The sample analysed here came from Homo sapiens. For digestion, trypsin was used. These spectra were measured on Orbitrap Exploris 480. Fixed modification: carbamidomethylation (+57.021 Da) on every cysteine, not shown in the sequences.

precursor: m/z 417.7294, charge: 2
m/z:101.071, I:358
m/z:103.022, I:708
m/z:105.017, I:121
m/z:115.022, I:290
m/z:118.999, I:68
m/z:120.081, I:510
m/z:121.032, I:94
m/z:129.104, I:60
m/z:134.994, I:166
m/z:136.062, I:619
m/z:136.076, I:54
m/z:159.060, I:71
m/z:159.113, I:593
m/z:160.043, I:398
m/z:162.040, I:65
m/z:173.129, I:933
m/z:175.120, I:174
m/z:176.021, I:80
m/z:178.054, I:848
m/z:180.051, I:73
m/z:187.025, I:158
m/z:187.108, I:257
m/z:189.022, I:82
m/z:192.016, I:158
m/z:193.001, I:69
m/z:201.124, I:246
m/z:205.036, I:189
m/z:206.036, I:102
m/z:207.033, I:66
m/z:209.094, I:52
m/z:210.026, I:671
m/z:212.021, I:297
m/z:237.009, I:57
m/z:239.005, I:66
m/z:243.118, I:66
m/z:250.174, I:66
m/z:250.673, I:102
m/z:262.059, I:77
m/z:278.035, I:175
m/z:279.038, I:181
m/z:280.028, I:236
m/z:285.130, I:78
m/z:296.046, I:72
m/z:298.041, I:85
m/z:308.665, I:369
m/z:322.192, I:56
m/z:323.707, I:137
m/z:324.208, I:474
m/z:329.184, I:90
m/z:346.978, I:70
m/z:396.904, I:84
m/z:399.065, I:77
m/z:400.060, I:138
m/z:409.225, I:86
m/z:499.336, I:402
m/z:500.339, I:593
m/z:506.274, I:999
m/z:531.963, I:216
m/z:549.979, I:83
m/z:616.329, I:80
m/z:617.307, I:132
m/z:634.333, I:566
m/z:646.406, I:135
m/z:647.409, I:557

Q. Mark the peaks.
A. 101.071 (imm Q) | 120.081 (imm F) | 173.129 (a2) | 175.120 (y1) | 201.124 (b2) | 308.665 (y5-H2O^2+) | 322.192 (y2) | 329.184 (b3) | 409.225 (y3) | 506.274 (y4) | 616.329 (y5-H2O) | 617.307 (y5-NH3) | 634.333 (y5)

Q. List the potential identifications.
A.
  SIQPSFR - 95%

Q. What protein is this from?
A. Transmembrane channel-like protein 5 (TMC5, Q6UXY8), residues 270 to 276.

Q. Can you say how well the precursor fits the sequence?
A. Calc. m/z 417.7271, error +5.6 ppm.